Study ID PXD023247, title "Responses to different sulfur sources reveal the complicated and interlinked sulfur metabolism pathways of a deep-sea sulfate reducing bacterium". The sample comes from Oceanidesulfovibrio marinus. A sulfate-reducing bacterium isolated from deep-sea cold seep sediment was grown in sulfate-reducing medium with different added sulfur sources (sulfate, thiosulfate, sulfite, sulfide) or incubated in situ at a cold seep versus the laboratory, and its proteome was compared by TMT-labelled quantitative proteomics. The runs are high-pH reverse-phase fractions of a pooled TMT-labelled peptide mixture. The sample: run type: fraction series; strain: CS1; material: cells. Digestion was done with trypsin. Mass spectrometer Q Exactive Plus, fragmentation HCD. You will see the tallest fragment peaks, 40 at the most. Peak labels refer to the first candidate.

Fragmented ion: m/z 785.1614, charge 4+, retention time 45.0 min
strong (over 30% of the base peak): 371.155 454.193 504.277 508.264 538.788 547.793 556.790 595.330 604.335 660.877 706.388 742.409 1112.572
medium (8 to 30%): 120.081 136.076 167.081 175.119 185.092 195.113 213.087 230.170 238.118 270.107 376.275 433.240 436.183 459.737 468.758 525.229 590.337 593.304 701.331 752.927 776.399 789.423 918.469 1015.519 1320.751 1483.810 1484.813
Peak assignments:
| m/z | ion |
|---|---|
| 136.076 | imm. Y |
| 167.081 | int. PS-H2O |
| 175.119 | y1 |
| 185.092 | int. PS |
| 195.113 | int. PP |
| 213.087 | int. PD |
| 230.170 | tag ion |
| 371.155 | int. PSAD |
| 433.240 | b6(2+) |
| 459.737 | y8(2+) |
| 468.758 | b7(2+) |
| 504.277 | b8(2+) |
| 508.264 | y9(2+) |
| 538.788 | b9-H2O(2+) |
| 547.793 | b9(2+) |
| 556.790 | y10(2+) |
| 593.304 | y5 |
| 595.330 | b10-H2O(2+) |
| 604.335 | b10(2+) |
| 660.877 | b11(2+) |
| 706.388 | y6 |
| 742.409 | b12(2+) |
| 918.469 | y8 |
| 1015.519 | y9 |
| 1112.572 | y10 |
| 1320.751 | b11 |
| 1483.810 | b12 |
| 1484.813 | b12 13C |
Possible peptides:
#1 [+229.1629]-IVGNHDAASLLYPSADTAPPPDLPGTYR (prob. 90%)
Calculated mass: 3136.6032 Da
Intensity explained: 85%
Cleavages seen: 13 of 27
Observed mass: 3136.616 Da